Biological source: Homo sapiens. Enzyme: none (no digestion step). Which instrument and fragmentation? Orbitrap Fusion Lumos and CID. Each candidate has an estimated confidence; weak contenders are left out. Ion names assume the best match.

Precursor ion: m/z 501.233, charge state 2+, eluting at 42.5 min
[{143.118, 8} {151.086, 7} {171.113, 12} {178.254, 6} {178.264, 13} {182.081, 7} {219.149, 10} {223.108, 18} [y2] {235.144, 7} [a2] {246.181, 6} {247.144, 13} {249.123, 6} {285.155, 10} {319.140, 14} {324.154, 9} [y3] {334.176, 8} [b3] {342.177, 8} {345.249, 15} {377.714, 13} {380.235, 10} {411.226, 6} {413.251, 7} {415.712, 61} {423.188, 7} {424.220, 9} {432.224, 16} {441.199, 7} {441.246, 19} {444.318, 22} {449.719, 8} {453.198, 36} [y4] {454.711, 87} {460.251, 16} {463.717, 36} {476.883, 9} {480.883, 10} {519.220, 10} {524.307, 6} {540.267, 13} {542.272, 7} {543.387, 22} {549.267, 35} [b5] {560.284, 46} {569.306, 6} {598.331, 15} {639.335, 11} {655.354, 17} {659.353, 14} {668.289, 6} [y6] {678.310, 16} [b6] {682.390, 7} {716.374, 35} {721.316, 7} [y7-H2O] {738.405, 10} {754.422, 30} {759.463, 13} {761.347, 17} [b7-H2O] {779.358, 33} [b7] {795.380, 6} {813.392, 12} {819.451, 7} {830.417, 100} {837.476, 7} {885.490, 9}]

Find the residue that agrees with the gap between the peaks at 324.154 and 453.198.
They sit 129.044 apart, and that matches glutamate (E) (residue mass 129.043).

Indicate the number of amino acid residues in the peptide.
A total of 9 residues.

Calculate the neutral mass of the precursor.
First m/z − 1.00728, then × 2: 1000.451 Da.

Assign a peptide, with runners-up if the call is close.
VYASQETFG
Certainty: almost certain
Lower-ranked matches: none
Looks chimeric with: AVNGVQLHY, charge 2, m/z 500.76; its peaks: b2 171.113, y1 182.081, b3 285.155, y2 319.140, b4 342.177, y3 432.224, b5 441.246, y4 560.284, b6 569.306, y5 659.353, b7 682.390, y6 716.374, b8 819.451, y7 830.417